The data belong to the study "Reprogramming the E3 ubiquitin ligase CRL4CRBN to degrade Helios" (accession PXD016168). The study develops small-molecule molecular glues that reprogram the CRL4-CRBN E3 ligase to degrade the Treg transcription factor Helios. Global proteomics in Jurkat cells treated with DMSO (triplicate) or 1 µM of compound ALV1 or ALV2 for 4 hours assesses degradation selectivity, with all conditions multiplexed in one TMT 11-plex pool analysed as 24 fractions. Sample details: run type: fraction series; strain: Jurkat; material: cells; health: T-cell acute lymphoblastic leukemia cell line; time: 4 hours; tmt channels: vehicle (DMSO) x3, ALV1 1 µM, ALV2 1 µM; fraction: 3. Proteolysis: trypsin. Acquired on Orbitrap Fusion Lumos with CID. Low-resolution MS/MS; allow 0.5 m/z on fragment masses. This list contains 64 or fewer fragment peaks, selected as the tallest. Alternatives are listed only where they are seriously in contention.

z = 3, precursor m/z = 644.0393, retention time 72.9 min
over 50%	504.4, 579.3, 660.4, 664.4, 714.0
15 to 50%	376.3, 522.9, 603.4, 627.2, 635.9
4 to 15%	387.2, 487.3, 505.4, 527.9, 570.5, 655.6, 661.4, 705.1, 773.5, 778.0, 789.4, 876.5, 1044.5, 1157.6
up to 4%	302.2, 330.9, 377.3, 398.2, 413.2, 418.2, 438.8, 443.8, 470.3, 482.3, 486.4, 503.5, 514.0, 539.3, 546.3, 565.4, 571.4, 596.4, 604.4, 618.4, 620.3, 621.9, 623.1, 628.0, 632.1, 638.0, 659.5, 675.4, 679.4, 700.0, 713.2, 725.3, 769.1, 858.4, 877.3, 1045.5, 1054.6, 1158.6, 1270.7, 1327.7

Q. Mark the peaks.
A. y(1) +K[TMT6plex] (376.3) | y(2) +Q (504.4) | y(3) +V (603.4) | y(4) +G (660.4) | y(4)++ (330.9) | y(5) +L (773.5) | y(5)++ (387.2) | y(6)++ +L (443.8) | y(8)++ +PA (527.9) | b(3) +[TMT6plex]-TSQ (546.3) | b(4) +E (675.4) | b(5) +N (789.4) | b(6) +S (876.5) | b(8) +PA (1044.5) | b(8)++ (522.9) | b(9) +L (1157.6) | b(9)++ (579.3) | b(10) +L (1270.7) | b(10)++ (635.9) | b(11) +G (1327.7) | b(11)++ (664.4) | b(12)++ +V (714.0) | b(13)++ +Q (778.0) | y(2)-H2O (486.4) | b(6)-H2O (858.4) | b(9)-H2O++ (570.5) | b(10)-H2O++ (627.2) | y(1) M+1 (377.3) | y(2) M+1 (505.4) | y(3) M+1 (604.4) | y(4) M+1 (661.4) | b(6) M+1 (877.3) | b(8) M+1 (1045.5) | b(9) M+1 (1158.6)

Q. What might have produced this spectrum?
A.
- [TMT6plex]-TSQENSPALLGVQK[TMT6plex]: 0.99